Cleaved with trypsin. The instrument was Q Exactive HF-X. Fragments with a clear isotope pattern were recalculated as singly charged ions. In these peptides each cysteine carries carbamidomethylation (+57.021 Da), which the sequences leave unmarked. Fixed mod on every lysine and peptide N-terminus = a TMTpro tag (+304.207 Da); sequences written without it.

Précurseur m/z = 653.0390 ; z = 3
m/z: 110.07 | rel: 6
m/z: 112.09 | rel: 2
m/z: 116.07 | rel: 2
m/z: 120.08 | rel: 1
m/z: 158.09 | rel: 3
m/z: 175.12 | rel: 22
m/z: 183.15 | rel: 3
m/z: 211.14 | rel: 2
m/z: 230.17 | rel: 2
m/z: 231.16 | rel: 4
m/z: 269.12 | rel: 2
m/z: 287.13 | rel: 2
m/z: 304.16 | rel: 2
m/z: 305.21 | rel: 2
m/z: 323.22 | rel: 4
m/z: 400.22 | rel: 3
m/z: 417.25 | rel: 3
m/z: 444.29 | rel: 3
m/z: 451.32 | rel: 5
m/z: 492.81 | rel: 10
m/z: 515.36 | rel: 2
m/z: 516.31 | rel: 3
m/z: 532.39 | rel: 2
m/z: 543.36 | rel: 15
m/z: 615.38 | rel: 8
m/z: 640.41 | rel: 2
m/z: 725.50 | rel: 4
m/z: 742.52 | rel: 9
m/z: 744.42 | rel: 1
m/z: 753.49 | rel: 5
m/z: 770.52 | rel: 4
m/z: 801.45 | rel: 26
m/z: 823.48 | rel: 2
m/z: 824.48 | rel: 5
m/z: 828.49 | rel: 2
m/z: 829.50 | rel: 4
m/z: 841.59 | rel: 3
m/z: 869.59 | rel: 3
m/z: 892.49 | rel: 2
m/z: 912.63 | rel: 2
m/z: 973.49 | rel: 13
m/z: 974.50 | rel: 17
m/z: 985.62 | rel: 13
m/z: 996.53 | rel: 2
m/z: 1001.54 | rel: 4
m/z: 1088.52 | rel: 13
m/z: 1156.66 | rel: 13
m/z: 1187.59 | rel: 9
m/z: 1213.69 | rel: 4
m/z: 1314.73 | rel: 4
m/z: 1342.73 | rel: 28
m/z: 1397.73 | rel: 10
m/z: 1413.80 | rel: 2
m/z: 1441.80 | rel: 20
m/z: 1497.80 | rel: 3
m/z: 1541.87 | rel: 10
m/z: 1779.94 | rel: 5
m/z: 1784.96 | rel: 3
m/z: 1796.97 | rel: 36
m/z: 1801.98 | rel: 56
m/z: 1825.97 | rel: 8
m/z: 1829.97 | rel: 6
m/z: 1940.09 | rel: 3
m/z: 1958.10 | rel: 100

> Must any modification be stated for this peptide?
No, nothing to report.

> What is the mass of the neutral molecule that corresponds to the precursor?
Neutral mass: 1956.095 Da; formula: (m/z − 1.00728) × 3.

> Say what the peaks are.
175.12 y1 +R, 304.16 y2 +E, 417.25 y3 +L, 516.31 y4 +V, 615.38 y5 +V, 744.42 y6 +E, 801.45 y7 +G, 973.49 y9 +GD, 1088.52 y10 +D, 1187.59 y11 +V, 1397.73 y13 +PI, 231.16 b1^2+ +R, 770.52 b4 +VPI, 869.59 b5 +V, 492.81 b6^2+ +D, 1156.66 b8 +GD, 1213.69 b9 +G, 1342.73 b10 +E, 1441.80 b11 +V, 158.09 y1-NH3, 287.13 y2-NH3, 400.22 y3-NH3, 543.36 b2-NH3, 640.41 b3-NH3, 753.49 b4-NH3, 532.39 a2, 742.52 a4, 841.59 a5, 1314.73 a10, 1413.80 a11, 183.15 int(PI-CO), 211.14 int(PI), 112.09 immonium R-NH3, 305.21 intact tag

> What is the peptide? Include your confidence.
RVPIVDGDGEVVLER
Confidence in the match: confident, 99%

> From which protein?
Complement C3 (C3, A0A9F2KVZ1), residues 285 to 299.

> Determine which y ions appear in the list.
y1, y2, y3, y4, y5, y6, y7, y9, y10, y11 and y13.

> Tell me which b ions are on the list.
b1, b4, b5, b6, b8, b9, b10 and b11.